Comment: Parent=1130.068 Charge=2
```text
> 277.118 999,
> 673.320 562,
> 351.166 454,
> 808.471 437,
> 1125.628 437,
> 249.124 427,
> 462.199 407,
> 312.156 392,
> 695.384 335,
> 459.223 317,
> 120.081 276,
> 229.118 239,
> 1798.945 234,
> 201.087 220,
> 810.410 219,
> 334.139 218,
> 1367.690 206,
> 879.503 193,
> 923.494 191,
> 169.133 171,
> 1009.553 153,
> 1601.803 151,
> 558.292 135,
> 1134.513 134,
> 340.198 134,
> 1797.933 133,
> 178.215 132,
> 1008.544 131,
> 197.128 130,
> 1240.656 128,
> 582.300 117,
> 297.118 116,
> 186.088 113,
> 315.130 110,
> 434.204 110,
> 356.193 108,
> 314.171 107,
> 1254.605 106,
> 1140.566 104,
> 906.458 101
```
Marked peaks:
mz,ion
120.08,imm F
229.12,y2-H2O
249.12,a2
277.12,b2
297.12,internal-EGQ-H2O
312.16,internal-PVD
314.17,internal-IAE
315.13,internal-EGQ
334.14,b3
340.20,internal-PNK
356.19,internal-QNL
434.20,a4
459.22,internal-PVDF
462.20,b4
558.29,internal-PVDFV
582.30,internal-PNKQN
673.32,internal-PVDFVD
695.38,internal-PNKQNL
1125.63,y10
1134.51,b10
1240.66,y11
1601.80,y14
1797.93,y16
1798.95,y16 isotope
Proposed sequence: FEGQPVDFVDPNKQNLIAEV
Confidence: 90%
Mods: none; Explained intensity: 67%; Bonds covered: 6 of 19; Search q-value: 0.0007; Source protein: Carbamoyl-phosphate synthase [ammonia], mitochondrial (CPS1, P31327); Protein's organism: Homo sapiens; Stretches of unproven order: F1-E2, P5-V6, D7-V9, P11-V20

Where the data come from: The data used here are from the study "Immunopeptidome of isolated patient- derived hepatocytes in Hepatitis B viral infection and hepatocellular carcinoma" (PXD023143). The specimen is from Homo sapiens. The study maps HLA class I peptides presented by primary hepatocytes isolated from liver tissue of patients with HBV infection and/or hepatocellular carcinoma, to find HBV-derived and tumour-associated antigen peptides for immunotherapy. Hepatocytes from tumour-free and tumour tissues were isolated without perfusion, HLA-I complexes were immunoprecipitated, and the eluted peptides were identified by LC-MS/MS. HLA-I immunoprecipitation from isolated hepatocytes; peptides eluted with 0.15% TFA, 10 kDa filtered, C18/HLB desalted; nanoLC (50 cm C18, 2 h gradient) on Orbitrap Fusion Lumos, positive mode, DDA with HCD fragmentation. Sample details: extract: HLA-I bound peptides (immunoprecipitation). Undigested sample; no protease applied. Acquisition details: instrument Orbitrap Fusion Lumos, fragmentation HCD.